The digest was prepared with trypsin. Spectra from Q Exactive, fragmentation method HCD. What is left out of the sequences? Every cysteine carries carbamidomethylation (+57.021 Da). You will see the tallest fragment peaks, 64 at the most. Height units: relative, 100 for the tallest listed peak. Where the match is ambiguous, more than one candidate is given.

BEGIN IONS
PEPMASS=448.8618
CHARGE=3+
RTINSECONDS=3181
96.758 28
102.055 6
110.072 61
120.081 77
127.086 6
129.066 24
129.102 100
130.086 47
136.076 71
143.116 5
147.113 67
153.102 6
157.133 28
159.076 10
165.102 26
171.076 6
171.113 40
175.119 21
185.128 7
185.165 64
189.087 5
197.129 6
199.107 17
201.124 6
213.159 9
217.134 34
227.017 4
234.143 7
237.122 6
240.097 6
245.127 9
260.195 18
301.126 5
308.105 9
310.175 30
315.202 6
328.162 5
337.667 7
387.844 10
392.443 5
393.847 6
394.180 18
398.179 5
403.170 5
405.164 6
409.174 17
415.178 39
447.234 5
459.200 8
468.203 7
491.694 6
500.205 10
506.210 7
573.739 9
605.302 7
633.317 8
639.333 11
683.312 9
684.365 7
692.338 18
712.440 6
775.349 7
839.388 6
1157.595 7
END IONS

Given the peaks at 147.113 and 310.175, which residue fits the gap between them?
The residue mass of tyrosine (Y) is 163.063, which matches the gap of 163.062.

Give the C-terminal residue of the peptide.
Residue: lysine (K).

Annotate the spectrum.
147.113 [y1 +K], 310.175 [y2 +Y], 447.234 [y3 +H], 605.302 [y5 +GT], 692.338 [y6 +S], 500.205 [y8 2+ +CM[+15.9949]], 573.739 [y9 2+ +F], 415.178 [y10 3+ +P], 199.107 [b2 +TP], 506.210 [b4 +FC], 129.102 [y1-H2O], 130.086 [y1-NH3], 337.667 [y6-H2O 2+], 468.203 [y8-CH4SO 2+], 491.694 [y8-NH3 2+], 328.162 [b3-H2O], 171.113 [a2], 159.076 [int. GT], 217.134 [int. PF-CO], 245.127 [int. PF], 308.105 [int. FC], 459.200 [int. GTHY], 110.072 [imm(H)], 120.081 [imm(F)], 136.076 [imm(Y)]

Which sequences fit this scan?
TPFCM[+15.9949]SGTHYK, near certain, 99%